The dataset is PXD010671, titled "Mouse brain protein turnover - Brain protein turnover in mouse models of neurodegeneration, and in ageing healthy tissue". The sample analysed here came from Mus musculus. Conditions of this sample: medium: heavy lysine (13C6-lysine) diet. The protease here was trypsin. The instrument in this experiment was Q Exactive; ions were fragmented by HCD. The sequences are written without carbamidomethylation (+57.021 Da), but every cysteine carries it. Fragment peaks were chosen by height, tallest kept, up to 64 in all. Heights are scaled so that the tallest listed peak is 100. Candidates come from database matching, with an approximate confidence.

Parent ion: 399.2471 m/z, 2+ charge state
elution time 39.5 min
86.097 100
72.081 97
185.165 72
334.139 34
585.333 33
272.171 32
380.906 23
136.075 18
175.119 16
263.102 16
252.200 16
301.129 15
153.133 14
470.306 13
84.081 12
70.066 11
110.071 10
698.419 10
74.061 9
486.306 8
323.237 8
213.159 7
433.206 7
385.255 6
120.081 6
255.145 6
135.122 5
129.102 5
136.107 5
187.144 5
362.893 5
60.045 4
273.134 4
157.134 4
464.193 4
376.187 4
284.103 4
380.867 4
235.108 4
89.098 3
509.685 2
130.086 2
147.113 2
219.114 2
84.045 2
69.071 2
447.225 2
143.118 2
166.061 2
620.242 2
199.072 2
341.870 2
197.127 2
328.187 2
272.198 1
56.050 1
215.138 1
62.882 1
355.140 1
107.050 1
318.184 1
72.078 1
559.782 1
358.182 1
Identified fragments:
86.097  immonium L/I
72.081  immonium V
185.165  a2
334.139  int. DFA
585.333  y5
263.102  int. DF
252.200  y2
153.133  y1
470.306  y4
698.419  y6
323.237  y3
213.159  b2
433.206  int. DFAV
120.081  immonium F
135.122  y1-H2O
136.107  y1-NH3
376.187  int. IDF
235.108  int. DF-CO
219.114  int. FA
447.225  int. IDFA
328.187  b3
Possible identities:
1. VIDFAVK(+6) | very strong
Theoretical neutral mass: 796.4790 Da; Intensity explained: 65%; Cleavages seen: 6 of 6; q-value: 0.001; Observed mass: 796.480 Da; Order not fixed by the main ion series: none